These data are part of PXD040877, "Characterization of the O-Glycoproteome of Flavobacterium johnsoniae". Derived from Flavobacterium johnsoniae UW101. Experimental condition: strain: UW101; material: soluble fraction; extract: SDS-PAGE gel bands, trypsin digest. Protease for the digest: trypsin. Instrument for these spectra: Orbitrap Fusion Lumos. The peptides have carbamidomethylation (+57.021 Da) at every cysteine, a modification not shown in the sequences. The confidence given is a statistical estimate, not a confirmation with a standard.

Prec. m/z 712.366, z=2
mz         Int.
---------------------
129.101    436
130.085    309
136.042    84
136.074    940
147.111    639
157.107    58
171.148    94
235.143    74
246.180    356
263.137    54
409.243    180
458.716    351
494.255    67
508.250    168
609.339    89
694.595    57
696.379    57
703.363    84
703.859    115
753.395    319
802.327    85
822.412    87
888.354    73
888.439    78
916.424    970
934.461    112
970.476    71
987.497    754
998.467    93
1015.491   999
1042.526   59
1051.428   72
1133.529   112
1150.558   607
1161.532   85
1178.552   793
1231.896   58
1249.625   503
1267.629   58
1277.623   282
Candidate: RPQVGASGM[Dioxidation]VYVK
Estimated confidence: probable
PTMs: dioxidation on M9
Intensity explained: 89%
Bonds covered: 9 of 12
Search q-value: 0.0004
Protein: Aspartate--tRNA ligase (aspS, A5FKJ2)
Position in protein: 341-353
Precursor neutral mass: 1422.717 Da
Order not shown by the fragments: P2-Q3, V4-A6
Fragment matches: y1-H2O+ = 129.101, y1-NH3+ = 130.085, imm. Y = 136.074, y1+ = 147.111, int VY-CO = 235.143, y2+ = 246.180, int VY = 263.137, y3+ = 409.243, b9++ = 458.716, b10++ = 508.250, b6+ = 609.339, b7+ = 696.379, p-H2O++ = 703.363, p-NH3++ = 703.859, b8+ = 753.395, b9+ = 916.424, a10+ = 987.497, b10-NH3+ = 998.467, b10+ = 1015.491, y10+ = 1042.526, a11+ = 1150.558, b11-NH3+ = 1161.532, b11+ = 1178.552, y12-H2O+ = 1249.625, y12+ = 1267.629, b12+ = 1277.623